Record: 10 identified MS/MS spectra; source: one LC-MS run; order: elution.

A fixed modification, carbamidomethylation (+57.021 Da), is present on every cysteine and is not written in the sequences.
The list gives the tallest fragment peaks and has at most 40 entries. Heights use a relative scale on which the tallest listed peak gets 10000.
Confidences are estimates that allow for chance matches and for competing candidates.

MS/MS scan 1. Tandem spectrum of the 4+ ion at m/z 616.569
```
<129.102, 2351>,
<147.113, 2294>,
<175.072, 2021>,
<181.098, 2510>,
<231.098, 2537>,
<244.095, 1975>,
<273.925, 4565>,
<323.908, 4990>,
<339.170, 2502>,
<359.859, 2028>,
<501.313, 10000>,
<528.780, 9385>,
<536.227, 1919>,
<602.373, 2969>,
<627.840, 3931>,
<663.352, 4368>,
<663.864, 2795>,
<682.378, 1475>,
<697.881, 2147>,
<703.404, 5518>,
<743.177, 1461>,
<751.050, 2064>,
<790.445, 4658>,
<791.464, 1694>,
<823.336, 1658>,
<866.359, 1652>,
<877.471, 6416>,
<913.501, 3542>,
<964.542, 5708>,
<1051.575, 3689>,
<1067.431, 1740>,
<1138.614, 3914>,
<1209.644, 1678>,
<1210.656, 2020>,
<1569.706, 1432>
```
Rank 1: RRSNVSSPATPTASSSSSTTPTRK, 0.90
Observed mass: 2462.247 Da
Order taken from the database: R1-T10, P11-T12, P21-R23
Interpreted peaks: {"y(1)": 147.11, "y(4)": 501.31, "y(5)": 602.37, "y(6)": 703.40, "y(7)": 790.45, "y(8)": 877.47, "b(10)^2": 528.78, "b(12)^2": 627.84, "b(13)^2": 663.35, "y(1)-H2O": 129.10, "b(6)-H2O": 682.38, "int(SS)": 175.07}

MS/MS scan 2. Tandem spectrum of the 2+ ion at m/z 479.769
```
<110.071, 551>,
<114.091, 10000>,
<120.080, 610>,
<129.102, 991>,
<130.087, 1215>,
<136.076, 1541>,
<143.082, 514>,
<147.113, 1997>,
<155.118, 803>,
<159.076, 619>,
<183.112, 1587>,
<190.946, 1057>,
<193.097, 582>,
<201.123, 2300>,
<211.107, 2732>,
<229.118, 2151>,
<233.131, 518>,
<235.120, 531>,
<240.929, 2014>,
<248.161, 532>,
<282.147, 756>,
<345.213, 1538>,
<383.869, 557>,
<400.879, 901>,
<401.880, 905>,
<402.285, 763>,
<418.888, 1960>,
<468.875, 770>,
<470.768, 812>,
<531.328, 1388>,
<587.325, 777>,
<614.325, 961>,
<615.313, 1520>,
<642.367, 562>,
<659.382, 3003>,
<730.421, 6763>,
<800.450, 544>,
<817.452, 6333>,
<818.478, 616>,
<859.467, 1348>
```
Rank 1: [+42.0106]-VSAQEVRK, 0.99
Observed mass: 957.523 Da
Order taken from the database: V6-R7
Interpreted peaks: {"y(1)": 147.11, "y(3)": 402.29, "y(4)": 531.33, "y(5)": 659.38, "y(6)": 730.42, "y(7)": 817.45, "b(2)": 229.12, "y(1)-H2O": 129.10, "y(1)-NH3": 130.09, "y(5)-NH3": 642.37, "b(2)-H2O": 211.11, "b(3)-H2O": 282.15, "a(1)": 114.09, "a(2)": 201.12, "prec-H2O^2": 470.77, "int(SA)": 159.08}

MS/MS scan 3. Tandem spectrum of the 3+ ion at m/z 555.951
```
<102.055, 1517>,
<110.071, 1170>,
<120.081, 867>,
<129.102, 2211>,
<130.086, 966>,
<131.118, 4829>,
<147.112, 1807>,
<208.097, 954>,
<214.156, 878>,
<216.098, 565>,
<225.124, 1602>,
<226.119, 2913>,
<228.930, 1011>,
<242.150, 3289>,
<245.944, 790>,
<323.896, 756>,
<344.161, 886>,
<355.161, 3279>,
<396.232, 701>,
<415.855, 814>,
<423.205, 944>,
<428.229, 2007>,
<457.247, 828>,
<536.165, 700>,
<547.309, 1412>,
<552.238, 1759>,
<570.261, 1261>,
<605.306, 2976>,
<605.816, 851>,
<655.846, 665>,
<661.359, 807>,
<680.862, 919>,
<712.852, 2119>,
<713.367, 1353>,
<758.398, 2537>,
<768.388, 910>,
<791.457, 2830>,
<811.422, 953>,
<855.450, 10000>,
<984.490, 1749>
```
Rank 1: LQGGTPQEPPNPRM[+15.9949]K, 0.99
Observed mass: 1664.831 Da
Order taken from the database: L1-Q2, G3-T5, P6-Q7, P10-M14
Interpreted peaks: {"y(1)": 147.11, "y(6)": 758.40, "y(7)": 855.45, "y(7)^2": 428.23, "y(8)": 984.49, "y(10)^2": 605.31, "y(13)^2": 712.85, "b(2)": 242.15, "y(1)-H2O": 129.10, "y(1)-NH3": 130.09, "y(7)-CH4SO": 791.46, "y(7)-CH4SO^2": 396.23, "b(2)-NH3": 225.12, "a(2)": 214.16, "int(GGT)": 216.10, "int(PQ)": 226.12, "int(PQE)": 355.16, "E immonium": 102.06}

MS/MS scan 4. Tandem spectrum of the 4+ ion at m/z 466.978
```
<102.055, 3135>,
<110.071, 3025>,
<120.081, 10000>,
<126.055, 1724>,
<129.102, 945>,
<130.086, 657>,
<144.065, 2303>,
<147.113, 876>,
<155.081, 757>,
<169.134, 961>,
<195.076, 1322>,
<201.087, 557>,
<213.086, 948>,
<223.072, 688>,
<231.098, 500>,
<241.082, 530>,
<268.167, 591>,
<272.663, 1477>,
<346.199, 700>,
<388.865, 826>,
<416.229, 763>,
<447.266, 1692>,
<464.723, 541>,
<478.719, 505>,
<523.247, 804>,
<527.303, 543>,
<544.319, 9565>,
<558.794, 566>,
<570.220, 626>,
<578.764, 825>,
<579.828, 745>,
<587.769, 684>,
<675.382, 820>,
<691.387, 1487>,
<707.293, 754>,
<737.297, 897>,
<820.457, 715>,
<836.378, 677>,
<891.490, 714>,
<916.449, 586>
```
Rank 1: [+42.0106]-ESSSHHPGIAEFPSRGK, 0.90
Observed mass: 1863.883 Da
Order taken from the database: E1-H5, P7-A10, S14-G16
Interpreted peaks: {"y(1)": 147.11, "y(4)": 447.27, "y(5)": 544.32, "y(5)^2": 272.66, "y(6)": 691.39, "y(6)^2": 346.20, "y(11)^2": 579.83, "b(5)": 570.22, "b(10)^2": 523.25, "b(11)^2": 587.77, "y(1)-H2O": 129.10, "y(1)-NH3": 130.09, "y(5)-NH3": 527.30, "b(2)-H2O": 241.08, "b(9)-H2O^2": 478.72, "b(11)-H2O^2": 578.76, "a(1)": 144.07, "a(2)": 231.10, "int(PG)": 155.08, "int(AE)": 201.09, "int(PGI)": 268.17, "E immonium": 102.06, "H immonium": 110.07, "F immonium": 120.08}

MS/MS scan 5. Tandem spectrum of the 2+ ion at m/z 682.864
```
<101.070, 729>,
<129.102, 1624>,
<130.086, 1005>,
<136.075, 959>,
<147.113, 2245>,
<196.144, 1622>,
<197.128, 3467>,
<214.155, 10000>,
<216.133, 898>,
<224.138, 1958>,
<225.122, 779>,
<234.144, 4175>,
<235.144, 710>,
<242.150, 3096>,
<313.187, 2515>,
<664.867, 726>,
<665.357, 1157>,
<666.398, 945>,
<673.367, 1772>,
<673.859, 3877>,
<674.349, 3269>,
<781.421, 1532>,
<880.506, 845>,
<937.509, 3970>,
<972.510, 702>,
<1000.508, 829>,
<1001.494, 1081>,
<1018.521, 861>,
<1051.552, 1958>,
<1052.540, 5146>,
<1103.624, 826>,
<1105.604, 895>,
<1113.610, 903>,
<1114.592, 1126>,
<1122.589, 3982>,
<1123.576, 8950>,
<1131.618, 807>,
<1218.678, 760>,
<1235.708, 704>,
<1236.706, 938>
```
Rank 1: QLAN[+0.9840]GVDRYISK, 0.98
Observed mass: 1363.713 Da
Order taken from the database: Q1-L2, G5-V6, R8-I10
Interpreted peaks: {"y(1)": 147.11, "y(2)": 234.14, "y(5)": 666.40, "y(6)": 781.42, "y(8)": 937.51, "y(9)": 1052.54, "y(10)": 1123.58, "b(2)": 242.15, "b(3)": 313.19, "y(1)-H2O": 129.10, "y(1)-NH3": 130.09, "y(2)-H2O": 216.13, "b(2)-H2O": 224.14, "b(2)-NH3": 225.12, "a(1)": 101.07, "a(2)": 214.16, "prec-H2O^2": 673.86, "prec-NH3^2": 674.35, "Y immonium": 136.08}

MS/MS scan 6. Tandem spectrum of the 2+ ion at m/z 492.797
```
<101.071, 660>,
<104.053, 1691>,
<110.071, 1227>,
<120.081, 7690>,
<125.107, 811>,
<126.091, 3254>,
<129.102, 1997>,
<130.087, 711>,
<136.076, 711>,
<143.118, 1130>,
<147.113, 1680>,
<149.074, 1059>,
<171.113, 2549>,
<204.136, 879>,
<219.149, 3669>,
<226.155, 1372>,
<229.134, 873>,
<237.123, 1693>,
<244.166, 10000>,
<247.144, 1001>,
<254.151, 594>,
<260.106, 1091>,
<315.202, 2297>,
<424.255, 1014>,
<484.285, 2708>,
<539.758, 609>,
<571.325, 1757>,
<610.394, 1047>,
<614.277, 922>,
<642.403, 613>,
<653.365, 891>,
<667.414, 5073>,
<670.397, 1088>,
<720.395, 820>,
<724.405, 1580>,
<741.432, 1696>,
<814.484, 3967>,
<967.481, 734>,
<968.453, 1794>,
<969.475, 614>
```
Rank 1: [+42.0106]-KFGPVVAPK, 0.99
Observed mass: 983.579 Da
Order taken from the database: P4-V5
Interpreted peaks: {"y(1)": 147.11, "y(2)": 244.17, "y(3)": 315.20, "y(6)": 610.39, "y(7)": 667.41, "y(8)": 814.48, "b(1)": 171.11, "b(5)": 571.33, "b(6)": 670.40, "b(7)": 741.43, "y(1)-H2O": 129.10, "y(1)-NH3": 130.09, "y(2)-H2O": 226.16, "b(6)-NH3": 653.37, "b(7)-NH3": 724.41, "a(1)": 143.12, "prec-NH3^2": 484.29, "int(GPV)": 254.15, "F immonium": 120.08}

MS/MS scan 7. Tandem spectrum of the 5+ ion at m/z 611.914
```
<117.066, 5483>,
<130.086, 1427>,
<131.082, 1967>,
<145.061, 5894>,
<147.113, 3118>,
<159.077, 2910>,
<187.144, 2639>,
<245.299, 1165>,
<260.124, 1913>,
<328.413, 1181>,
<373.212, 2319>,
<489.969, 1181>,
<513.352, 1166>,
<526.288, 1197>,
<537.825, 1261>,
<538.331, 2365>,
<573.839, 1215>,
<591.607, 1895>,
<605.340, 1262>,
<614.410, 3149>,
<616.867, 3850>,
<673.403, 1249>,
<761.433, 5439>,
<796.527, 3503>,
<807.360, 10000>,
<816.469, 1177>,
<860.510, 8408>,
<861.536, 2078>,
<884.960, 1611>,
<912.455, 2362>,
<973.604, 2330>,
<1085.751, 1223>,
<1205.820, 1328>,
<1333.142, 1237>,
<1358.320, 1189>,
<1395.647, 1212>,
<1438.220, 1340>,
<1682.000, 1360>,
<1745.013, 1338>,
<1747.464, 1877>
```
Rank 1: SGNEGREFYMRQTGPISATLVM[+15.9949]TRPIK, 0.90
Observed mass: 3054.534 Da
Order taken from the database: S1-G2, N3-G14, S17-A18, R24-I26
Interpreted peaks: {"y(1)": 147.11, "y(4)": 513.35, "y(5)": 614.41, "y(6)": 761.43, "y(7)": 860.51, "y(8)": 973.60, "y(9)^2": 537.83, "y(11)^2": 616.87, "y(12)^2": 673.40, "b(2)": 145.06, "b(14)^2": 807.36, "y(1)-NH3": 130.09, "a(2)": 117.07, "int(TG-CO)": 131.08, "int(TG)": 159.08, "int(SAT)": 260.12, "int(ISAT)": 373.21}

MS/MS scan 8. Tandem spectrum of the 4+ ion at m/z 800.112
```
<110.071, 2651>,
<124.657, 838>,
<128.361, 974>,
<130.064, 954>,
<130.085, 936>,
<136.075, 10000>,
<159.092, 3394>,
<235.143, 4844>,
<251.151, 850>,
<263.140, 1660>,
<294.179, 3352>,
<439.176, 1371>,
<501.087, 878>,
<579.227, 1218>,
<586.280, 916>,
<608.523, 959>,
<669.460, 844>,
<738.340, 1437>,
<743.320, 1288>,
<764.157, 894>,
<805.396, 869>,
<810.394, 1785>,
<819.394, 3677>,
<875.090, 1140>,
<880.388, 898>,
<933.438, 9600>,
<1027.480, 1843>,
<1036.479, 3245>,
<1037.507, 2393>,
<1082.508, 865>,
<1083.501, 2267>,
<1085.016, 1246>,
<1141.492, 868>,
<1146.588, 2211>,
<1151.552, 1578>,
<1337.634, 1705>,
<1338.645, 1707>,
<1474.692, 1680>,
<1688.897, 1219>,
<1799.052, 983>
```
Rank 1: YVVREGDNVNYDWIHWDPEHSYEFK, 0.90
Observed mass: 3196.419 Da
Order taken from the database: Y1-V2, V3-D7, V9-D17, P18-E19, H20-S21, Y22-E23, F24-K25
Interpreted peaks: {"y(2)": 294.18, "y(4)": 586.28, "y(6)": 810.39, "y(8)": 1036.48, "b(2)": 263.14, "b(7)": 819.39, "b(8)": 933.44, "y(1)-NH3": 130.09, "a(2)": 235.14, "int(IH)": 251.15, "H immonium": 110.07, "Y immonium": 136.08, "W immonium": 159.09}

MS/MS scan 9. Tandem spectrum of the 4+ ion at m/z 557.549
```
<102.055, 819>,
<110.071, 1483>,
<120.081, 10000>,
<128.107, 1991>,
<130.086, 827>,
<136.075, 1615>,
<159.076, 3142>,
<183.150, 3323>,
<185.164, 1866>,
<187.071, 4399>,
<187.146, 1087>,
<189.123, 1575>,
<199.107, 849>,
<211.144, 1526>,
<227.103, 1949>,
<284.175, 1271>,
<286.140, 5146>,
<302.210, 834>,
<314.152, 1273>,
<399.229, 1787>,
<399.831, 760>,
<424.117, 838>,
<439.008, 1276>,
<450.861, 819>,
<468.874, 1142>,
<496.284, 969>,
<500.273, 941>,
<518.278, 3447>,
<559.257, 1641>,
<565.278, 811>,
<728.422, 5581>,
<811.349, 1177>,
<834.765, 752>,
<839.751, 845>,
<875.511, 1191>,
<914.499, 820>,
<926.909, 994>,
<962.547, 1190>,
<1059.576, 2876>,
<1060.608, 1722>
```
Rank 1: GEVLPLPEANFPSFPLPHHK via the M+1 peak, 0.90
Observed mass: 2226.167 Da (M+1 peak)
Order taken from the database: G1-E2, L6-F11, P12-F14, P15-L16, P17-H18, H19-K20
Interpreted peaks: {"y(2)": 284.18, "y(4)": 518.28, "y(6)": 728.42, "y(9)": 1059.58, "b(2)": 187.07, "b(3)": 286.14, "b(4)": 399.23, "b(5)": 496.28, "y(1)-NH3": 130.09, "y(4)-H2O": 500.27, "a(2)": 159.08, "int(LP-CO)": 183.15, "int(PE-CO)": 199.11, "int(LP)": 211.14, "int(PE)": 227.10, "E immonium": 102.06, "H immonium": 110.07, "F immonium": 120.08}

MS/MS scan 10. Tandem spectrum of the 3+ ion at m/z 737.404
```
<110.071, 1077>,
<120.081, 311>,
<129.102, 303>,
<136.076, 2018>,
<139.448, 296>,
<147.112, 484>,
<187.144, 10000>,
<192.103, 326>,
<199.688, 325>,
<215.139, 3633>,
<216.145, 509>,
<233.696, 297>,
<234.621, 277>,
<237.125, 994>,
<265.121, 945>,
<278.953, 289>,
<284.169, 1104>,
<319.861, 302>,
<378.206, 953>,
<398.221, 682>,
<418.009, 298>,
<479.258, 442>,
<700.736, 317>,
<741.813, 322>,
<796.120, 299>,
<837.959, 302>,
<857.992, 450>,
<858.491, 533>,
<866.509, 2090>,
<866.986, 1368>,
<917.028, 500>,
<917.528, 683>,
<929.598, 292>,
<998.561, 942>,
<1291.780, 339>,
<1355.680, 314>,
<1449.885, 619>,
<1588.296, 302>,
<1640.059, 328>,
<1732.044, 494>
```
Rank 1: TIYTPGSTVLYRIFTVNHK, 0.90
Observed mass: 2209.190 Da
Order taken from the database: T1-I2, P5-R12, I13-V16
Interpreted peaks: {"y(1)": 147.11, "y(2)": 284.17, "y(3)": 398.22, "y(7)": 858.49, "y(16)^2": 917.03, "y(17)^2": 998.56, "b(2)": 215.14, "b(3)": 378.21, "b(4)": 479.26, "y(1)-H2O": 129.10, "a(2)": 187.14, "int(YT-CO)": 237.13, "int(YT)": 265.12, "H immonium": 110.07, "F immonium": 120.08, "Y immonium": 136.08, "y(16)^2 iso1": 917.53}

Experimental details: The biological material was derived from Homo sapiens. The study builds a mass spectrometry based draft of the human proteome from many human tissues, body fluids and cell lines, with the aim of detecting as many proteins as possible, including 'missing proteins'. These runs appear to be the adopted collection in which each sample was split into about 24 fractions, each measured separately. The proteins underwent trypsin digestion. The fragmentation method was HCD.